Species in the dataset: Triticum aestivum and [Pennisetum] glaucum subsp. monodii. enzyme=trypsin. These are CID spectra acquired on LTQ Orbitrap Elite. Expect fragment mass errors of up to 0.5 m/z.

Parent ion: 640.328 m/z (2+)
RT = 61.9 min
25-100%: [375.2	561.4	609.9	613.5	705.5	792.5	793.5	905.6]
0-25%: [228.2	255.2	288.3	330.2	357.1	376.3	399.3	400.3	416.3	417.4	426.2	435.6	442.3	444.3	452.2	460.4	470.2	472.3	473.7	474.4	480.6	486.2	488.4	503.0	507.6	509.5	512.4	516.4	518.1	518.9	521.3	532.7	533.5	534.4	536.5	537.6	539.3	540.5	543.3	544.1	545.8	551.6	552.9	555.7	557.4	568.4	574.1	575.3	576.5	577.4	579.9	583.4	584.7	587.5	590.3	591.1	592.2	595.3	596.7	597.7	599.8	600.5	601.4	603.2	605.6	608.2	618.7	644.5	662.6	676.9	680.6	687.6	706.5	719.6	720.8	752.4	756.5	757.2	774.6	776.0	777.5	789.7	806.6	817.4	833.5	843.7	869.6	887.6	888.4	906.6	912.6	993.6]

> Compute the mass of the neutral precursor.
Mass (neutral) 1278.641 Da, computed as (m/z − 1.00728) × 2.

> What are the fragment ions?
y2 = 288.3 | y4 = 474.4 | y5 = 561.4 | y7 = 705.5 | y8 = 792.5 | y9 = 905.6 | b5 = 488.4 | b6 = 575.3 | y6-NH3 = 601.4 | b3-H2O = 228.2 | b4-H2O = 357.1 | b5-H2O = 470.2 | b6-H2O = 557.4 | b4 or y3 = 375.2 | b6 13C = 576.5 | y7 13C = 706.5 | y8 13C = 793.5 | y9 13C = 906.6

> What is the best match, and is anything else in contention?
SASELSSGSVSLR
Confidence: 0.99
Alternative assignments: none found

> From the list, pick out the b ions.
b5 and b6.

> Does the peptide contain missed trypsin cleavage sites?
No, none.

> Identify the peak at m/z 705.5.
Assignment for m/z 705.5: y7, i.e. the last 7 residues (SGSVSLR), charge 1+.

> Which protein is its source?
MSP domain-containing protein (A0A3B5YWP1, Triticum aestivum), residues 159 to 171 (other genes whose proteins hold it: 1).